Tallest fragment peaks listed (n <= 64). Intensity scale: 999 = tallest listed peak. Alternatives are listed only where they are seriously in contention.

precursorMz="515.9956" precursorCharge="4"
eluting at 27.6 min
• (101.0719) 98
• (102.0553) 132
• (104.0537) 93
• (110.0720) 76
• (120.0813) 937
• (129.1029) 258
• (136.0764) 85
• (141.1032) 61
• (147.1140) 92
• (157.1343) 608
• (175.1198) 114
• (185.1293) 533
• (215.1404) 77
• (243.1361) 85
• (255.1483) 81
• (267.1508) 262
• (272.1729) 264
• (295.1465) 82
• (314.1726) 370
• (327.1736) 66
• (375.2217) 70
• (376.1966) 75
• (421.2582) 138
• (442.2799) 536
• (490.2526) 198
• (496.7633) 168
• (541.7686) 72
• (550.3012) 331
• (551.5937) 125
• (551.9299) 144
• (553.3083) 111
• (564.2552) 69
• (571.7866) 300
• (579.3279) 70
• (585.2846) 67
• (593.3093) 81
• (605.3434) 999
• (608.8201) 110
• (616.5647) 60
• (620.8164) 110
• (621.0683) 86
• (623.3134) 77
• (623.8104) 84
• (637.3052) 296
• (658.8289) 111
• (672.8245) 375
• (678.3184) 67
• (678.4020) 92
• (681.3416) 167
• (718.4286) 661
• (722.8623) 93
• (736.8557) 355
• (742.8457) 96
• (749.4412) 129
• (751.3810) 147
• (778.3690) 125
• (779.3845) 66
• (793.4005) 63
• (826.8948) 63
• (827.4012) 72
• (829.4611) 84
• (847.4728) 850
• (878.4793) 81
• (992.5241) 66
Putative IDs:
1. FFNPAEWSHGHPSFAMAK	confident, 99%
PTMs: none
Molecular formula: C97H129N25O24S
Error: +8.2 ppm
Bonds covered: 9 of 17
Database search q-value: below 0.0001
Source protein: Nitrate reductase (DEACI_2562, A0A8S0WZB7)
Position in protein: 468-485
Protein's organism: Acididesulfobacillus acetoxydans
Residues whose order the peaks leave open: H9-H11, P12-A17
Fragment matches: 102.0553 imm E, 104.0537 imm M, 110.0720 imm H, 120.0813 imm F, 129.1029 y1-H2O, 147.1140 y1, 267.1508 a2, 295.1465 b2, 376.1966 y7²⁺, 541.7686 y10²⁺, 551.5937 y15³⁺, 551.9299 y15³⁺ 13C, 585.2846 y11²⁺, 637.3052 y6-NH3, 678.3184 y12²⁺, 742.8457 y13²⁺, 751.3810 y7, 778.3690 y14²⁺, 826.8948 y15²⁺, 827.4012 y15²⁺ 13C
Probably co-isolated: PIRPDERDYMAQINEAKEFVR, 5+, precursor 516.26. Ions: 175.1198 y1, 421.2582 y3, 550.3012 y4, 579.3279 b5, 678.4020 y5, 749.4412 y6, 878.4793 y7, 992.5241 y8

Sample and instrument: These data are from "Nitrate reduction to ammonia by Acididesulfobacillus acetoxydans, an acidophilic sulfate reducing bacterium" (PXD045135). The sample originates from Acididesulfobacillus acetoxydans. The protein sample was treated with trypsin for digestion. Which instrument and fragmentation? Orbitrap Exploris 480 and HCD.